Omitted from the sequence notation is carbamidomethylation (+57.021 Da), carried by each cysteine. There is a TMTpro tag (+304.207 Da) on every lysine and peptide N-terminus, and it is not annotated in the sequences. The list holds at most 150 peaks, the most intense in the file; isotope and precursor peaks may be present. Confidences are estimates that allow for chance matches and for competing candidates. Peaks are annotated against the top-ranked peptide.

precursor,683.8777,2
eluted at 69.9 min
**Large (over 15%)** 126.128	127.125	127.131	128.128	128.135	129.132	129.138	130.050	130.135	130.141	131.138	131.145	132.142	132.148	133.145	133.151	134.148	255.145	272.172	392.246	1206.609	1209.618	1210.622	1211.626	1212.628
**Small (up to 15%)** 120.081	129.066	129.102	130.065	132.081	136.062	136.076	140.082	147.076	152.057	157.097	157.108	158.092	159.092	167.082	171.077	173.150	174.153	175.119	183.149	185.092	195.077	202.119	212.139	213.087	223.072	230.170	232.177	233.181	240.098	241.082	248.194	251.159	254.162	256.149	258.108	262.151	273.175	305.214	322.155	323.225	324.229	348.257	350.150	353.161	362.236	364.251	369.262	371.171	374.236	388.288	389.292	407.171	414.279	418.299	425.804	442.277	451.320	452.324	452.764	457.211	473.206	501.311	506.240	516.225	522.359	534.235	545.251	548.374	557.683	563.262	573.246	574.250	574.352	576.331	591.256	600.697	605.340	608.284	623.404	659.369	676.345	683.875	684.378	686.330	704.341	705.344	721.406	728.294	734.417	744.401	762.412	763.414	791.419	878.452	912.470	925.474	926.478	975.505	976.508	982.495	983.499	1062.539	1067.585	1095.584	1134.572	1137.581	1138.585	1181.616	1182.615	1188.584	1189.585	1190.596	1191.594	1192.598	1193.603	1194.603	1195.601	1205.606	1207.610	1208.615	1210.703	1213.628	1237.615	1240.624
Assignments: 126.13 -> reporter ion | 127.13 -> reporter ion | 127.13 -> reporter ion | 128.13 -> reporter ion | 128.14 -> reporter ion | 129.13 -> reporter ion | 129.14 -> reporter ion | 130.14 -> reporter ion | 130.14 -> reporter ion | 131.14 -> reporter ion | 131.15 -> reporter ion | 132.14 -> reporter ion | 132.15 -> reporter ion | 133.15 -> reporter ion | 133.15 -> reporter ion | 134.15 -> reporter ion | 136.08 -> imm. Y | 157.11 -> y1-18 | 158.09 -> y1-17 | 159.09 -> imm. W | 175.12 -> y1 | 254.16 -> y2-18 | 255.15 -> y2-17 | 256.15 -> y2-17+i | 272.17 -> y2 | 273.18 -> y2+i | 305.21 -> whole tag | 353.16 -> internal PSW-18 | 364.25 -> a1 | 371.17 -> internal PSW | 392.25 -> b1 | 407.17 -> internal WYG | 442.28 -> y4 | 534.24 -> internal PSWY | 576.33 -> b3 | 591.26 -> internal PSWYG | 605.34 -> y5 | 683.88 -> precursor^2 | 684.38 -> precursor^2+i | 704.34 -> internal PSWYGI | 705.34 -> internal PSWYGI+i | 734.42 -> a4 | 744.40 -> b4-18 | 762.41 -> b4 | 763.41 -> b4+i | 791.42 -> y6 | 878.45 -> y7 | 925.47 -> b5 | 926.48 -> b5+i | 975.51 -> y8 | 976.51 -> y8+i | 982.50 -> b6 | 983.50 -> b6+i | 1067.59 -> a7 | 1095.58 -> b7
Putative peptide: SPSWYGIPR, probability 0.99
Modified residues: only the fixed ones
Chemical formula: C58[13C]7H96N14[15N]2O16
Calculated monoisotopic mass: 1365.7366 Da
Precursor error: +3.1 ppm
Backbone bonds with an ion: 8 of 8
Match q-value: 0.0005
From protein: General transcription factor II-I (Gtf2i, Q9ESZ8)
Organism: Mus musculus
Observed mass: 1365.741 Da
Order not shown by the fragments: none

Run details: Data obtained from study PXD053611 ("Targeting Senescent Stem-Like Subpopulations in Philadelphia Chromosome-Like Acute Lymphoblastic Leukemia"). The sample derives from Mus musculus. Recorded for this sample: run type: fraction series; material: leukemia cells from xenograft; health: CRLF2-rearranged Ph-like B-cell acute lymphoblastic leukemia; treatment: ruxolitinib in vivo; extract: TiO2 phosphopeptide enrichment; mixed channels: ruxolitinib 0, 3, 7, 28, 56 days in two xenograft models; fraction: 15. Enzyme used for proteolysis: trypsin. The peptide ions were fragmented by HCD; the mass spectrometer was Q Exactive HF.